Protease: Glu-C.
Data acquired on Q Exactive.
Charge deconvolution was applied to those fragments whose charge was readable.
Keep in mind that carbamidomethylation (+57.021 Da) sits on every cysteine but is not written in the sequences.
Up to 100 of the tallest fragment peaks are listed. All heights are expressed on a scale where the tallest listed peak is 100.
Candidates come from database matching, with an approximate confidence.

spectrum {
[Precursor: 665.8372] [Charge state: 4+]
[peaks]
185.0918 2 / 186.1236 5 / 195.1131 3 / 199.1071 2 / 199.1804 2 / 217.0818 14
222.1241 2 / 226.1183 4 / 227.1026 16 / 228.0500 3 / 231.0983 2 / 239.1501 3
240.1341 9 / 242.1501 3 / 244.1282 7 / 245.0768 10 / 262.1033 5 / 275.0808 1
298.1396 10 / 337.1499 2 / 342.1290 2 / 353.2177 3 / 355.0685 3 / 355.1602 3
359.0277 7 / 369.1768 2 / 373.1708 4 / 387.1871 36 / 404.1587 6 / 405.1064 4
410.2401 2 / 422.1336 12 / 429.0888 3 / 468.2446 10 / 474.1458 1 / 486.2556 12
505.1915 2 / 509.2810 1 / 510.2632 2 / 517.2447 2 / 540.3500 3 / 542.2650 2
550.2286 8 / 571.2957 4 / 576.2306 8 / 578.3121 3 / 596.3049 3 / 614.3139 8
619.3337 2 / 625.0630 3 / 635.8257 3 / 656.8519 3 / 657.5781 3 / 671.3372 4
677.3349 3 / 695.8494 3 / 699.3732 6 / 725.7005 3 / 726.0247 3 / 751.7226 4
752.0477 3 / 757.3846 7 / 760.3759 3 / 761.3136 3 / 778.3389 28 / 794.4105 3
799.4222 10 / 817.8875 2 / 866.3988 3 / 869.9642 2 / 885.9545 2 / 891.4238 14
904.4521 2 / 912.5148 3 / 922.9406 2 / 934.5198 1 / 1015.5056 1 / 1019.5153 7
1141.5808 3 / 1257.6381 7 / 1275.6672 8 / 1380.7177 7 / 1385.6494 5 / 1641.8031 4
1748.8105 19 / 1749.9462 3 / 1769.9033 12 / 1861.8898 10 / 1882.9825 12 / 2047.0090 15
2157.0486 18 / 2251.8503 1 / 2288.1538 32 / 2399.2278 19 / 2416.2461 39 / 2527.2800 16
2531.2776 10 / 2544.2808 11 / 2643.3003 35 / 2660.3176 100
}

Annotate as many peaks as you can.
262.10 [y_2], 422.13 [y_3], 550.23 [y_4], 778.34 [y_6], 891.42 [y_7], 1019.52 [y_8], 510.26 [y_8++], 1275.67 [y_10], 695.85 [y_11++], 760.38 [y_12++], 817.89 [y_13++], 1748.81 [y_14], 1861.89 [y_15], 2047.01 [y_17], 725.70 [y_18+++], 2288.15 [y_19], 2416.25 [y_20], 245.08 [b_2], 373.17 [b_3], 486.26 [b_4], 614.31 [b_5], 671.34 [b_6], 912.51 [b_8], 1141.58 [b_10], 571.30 [b_10++], 1385.65 [b_12], 757.38 [b_13++], 1641.80 [b_14], 1769.90 [b_15], 1882.98 [b_16], 2399.23 [b_20], 405.11 [y_3-NH3], 761.31 [y_6-NH3], 866.40 [y_14-NH3++], 922.94 [y_15-NH3++], 2157.05 [y_18-H2O], 2527.28 [y_21-H2O], 355.16 [b_3-H2O], 468.24 [b_4-H2O], 596.30 [b_5-H2O], 217.08 [a_2], 2660.32 [precursor], 186.12 [internal GK], 242.15 [internal LQ], 244.13 [internal DK], 275.08 [internal CN], 404.16 [internal DKC], 474.15 [internal NDED], 517.24 [internal LDKC]

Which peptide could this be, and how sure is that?
DEKLQGKINDEDKQKILDKCNE (prob. 99%)

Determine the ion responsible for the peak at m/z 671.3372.
You are looking at b_6 at m/z 671.3372, which corresponds to the first 6 residues (DEKLQG), charge 1+.